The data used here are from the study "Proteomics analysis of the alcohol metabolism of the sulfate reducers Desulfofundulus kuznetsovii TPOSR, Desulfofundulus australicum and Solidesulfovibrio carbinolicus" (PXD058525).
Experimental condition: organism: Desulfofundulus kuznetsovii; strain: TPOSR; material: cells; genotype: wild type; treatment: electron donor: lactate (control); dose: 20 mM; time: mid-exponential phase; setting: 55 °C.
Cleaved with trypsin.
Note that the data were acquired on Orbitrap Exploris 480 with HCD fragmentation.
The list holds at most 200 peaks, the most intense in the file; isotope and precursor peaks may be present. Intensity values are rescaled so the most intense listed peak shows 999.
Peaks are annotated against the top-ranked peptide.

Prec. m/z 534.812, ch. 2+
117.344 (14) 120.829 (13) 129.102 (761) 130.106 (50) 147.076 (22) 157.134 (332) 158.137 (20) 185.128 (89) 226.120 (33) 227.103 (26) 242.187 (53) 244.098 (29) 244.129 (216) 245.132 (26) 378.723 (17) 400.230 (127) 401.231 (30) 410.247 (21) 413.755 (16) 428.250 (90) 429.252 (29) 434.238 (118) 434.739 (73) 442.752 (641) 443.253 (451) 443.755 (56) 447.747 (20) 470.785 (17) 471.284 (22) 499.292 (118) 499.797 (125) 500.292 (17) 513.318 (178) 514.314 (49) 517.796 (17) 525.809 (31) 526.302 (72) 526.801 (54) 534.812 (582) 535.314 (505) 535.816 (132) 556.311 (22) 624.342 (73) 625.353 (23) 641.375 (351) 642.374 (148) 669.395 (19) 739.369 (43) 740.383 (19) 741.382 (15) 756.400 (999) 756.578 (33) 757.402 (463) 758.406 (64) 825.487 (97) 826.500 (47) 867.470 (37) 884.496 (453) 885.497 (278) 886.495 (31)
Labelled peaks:
147.076 y1
244.129 y2
400.230 y3
513.318 y4
641.375 y5
756.400 y6
884.496 y7
442.752 y7++
499.292 y8++
185.128 b2
428.250 b4
556.311 b5
669.395 b6
825.487 b7
226.120 y2-H2O
227.103 y2-NH3
624.342 y5-NH3
739.369 y6-NH3
867.470 y7-NH3
434.238 y7-NH3++
157.134 a2
525.809 precursor-H2O++
526.302 precursor-NH3++
534.812 precursor++
242.187 int LK
158.137 a2 M+1
245.132 y2 M+1
401.231 y3 M+1
429.252 b4 M+1
434.739 y7-NH3++ M+1
443.253 y7++ M+1
443.755 y7++ M+2
499.797 y8++ M+1
526.801 precursor-NH3++ M+1
535.314 precursor++ M+1
535.816 precursor++ M+2
642.374 y5 M+1
757.402 y6 M+1
758.406 y6 M+2
885.497 y7 M+1
886.495 y7 M+2
Ranking:
* ALKDQLRPQ 99%
Modified residues: none
Molecular formula: C46H81N15O14
Calculated monoisotopic mass: 1067.6087 Da
Explained intensity: 86%
Measured neutral mass: 1067.609 Da
Residues the ladder does not order: none